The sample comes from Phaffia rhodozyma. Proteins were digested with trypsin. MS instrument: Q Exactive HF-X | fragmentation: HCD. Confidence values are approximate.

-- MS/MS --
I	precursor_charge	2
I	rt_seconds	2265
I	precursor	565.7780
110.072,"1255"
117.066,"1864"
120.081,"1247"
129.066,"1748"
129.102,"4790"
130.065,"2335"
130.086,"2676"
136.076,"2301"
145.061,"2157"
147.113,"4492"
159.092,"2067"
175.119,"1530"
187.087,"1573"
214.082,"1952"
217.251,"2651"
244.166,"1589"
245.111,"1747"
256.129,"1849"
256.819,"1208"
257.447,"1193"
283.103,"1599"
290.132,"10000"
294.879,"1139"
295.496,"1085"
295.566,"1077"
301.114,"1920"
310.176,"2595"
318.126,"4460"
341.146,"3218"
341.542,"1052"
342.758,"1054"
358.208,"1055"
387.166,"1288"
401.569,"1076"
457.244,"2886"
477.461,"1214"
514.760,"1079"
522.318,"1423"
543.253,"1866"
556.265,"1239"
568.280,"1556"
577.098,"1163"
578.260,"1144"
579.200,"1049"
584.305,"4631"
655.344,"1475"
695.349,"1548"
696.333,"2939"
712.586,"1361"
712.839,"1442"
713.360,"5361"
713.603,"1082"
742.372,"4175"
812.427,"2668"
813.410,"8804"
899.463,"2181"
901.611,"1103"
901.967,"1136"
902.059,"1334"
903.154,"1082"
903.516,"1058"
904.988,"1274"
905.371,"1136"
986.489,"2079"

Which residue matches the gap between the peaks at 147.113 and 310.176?
The residue mass of tyrosine (Y) is 163.063, which matches the gap of 163.063.

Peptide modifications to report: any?
No, there is none to report.

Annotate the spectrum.
ion	m/z
a2	117.066
immonium F	120.081
y1-H2O	129.102
y1-NH3	130.086
immonium Y	136.076
b2	145.061
y1	147.113
b3-H2O	214.082
b4-H2O	301.114
y2	310.176
y3	457.244
y4-NH3	568.280
y5-NH3	696.333
y5	713.360
y6	812.427
y7	899.463
y8	986.489

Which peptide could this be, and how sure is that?
GSSSVQQFYK
Estimated confidence: 99%

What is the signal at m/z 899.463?
The annotation at m/z 899.463 is y7, which stands for the last 7 residues (SVQQFYK), charge 1+.

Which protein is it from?
Cytoskeleton assembly control protein (A0A0F7SEG5), residues 930 to 939.

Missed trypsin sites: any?
No missed cleavages.

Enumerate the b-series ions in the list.
b2.